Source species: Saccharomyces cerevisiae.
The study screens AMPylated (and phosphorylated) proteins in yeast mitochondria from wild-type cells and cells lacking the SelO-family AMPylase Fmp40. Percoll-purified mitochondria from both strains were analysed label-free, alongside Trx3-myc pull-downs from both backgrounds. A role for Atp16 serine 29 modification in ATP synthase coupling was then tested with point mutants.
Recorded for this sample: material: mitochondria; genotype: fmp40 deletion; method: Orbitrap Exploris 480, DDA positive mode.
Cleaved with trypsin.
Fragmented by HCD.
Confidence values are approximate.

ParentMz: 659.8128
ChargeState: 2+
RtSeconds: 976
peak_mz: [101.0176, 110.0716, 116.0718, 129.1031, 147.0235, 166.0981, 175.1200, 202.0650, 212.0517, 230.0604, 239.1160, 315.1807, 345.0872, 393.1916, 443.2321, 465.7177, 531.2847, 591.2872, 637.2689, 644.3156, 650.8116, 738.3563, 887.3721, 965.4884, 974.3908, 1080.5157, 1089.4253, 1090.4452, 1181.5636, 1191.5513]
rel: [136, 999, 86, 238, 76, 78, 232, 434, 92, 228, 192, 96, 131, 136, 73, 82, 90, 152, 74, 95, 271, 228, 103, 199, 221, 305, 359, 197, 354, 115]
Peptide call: HTDNLFNSQSR (99%)
Modifications: none; Chemical formula: C54H83N19O20; Share of listed intensity explained: 48%; Bond coverage: 6 of 10; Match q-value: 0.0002; Protein: Uncharacterized protein YDL183C (YDL183C, P48569); Position in protein: 60-70; Precursor neutral mass: 1317.611 Da; Order not shown by the fragments: N4-L5, N7-S10
Annotated peaks:
* 110.0716 = imm. H
* 175.1200 = y1
* 239.1160 = b2
* 591.2872 = y5
* 650.8116 = p-H2O++
* 738.3563 = y6
* 965.4884 = y8
* 1080.5157 = y9
* 1181.5636 = y10